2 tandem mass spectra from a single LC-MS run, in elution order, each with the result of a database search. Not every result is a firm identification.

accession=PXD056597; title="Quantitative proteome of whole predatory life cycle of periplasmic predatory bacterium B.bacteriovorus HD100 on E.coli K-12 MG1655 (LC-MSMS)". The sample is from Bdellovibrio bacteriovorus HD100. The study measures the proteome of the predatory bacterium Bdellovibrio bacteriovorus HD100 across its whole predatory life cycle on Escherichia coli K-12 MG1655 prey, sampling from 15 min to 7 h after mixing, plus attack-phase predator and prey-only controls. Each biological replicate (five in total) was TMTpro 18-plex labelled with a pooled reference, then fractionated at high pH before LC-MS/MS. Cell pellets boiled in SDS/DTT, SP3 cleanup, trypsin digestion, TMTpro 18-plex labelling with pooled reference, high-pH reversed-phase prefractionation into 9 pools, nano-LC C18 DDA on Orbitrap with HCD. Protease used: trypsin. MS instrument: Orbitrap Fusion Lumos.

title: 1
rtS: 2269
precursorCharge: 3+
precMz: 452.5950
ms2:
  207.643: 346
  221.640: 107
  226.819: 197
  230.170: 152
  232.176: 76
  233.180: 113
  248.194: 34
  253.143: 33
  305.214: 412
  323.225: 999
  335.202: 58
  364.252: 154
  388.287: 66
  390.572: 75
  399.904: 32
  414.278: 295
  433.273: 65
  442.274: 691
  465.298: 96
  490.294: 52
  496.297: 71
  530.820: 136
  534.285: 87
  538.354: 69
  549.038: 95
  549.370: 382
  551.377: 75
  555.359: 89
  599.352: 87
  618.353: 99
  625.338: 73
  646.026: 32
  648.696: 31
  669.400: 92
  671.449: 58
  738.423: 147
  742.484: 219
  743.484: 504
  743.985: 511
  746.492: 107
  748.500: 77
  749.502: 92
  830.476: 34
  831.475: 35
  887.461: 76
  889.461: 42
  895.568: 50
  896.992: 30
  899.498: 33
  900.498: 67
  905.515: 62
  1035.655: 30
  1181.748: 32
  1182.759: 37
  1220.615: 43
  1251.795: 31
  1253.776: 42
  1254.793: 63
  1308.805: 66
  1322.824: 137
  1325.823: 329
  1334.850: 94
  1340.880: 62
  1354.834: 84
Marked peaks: 496.297 y4; 625.338 y5; 738.423 y6; 433.273 b1; 490.294 b2; 618.353 b3; 305.214 whole tag
Proposed sequence: [+304.2071]-QGQIELAHR
Confidence in the match: 0.50

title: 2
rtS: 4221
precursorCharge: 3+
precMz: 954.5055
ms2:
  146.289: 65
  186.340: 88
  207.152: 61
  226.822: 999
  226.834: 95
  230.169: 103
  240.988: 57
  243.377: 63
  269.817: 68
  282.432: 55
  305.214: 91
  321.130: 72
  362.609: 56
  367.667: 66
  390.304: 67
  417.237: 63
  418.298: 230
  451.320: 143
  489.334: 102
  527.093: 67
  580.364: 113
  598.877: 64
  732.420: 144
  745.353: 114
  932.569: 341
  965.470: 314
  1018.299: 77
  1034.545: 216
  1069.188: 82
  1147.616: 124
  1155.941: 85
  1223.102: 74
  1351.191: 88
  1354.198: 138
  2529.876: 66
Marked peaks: none made
Proposed sequence: none found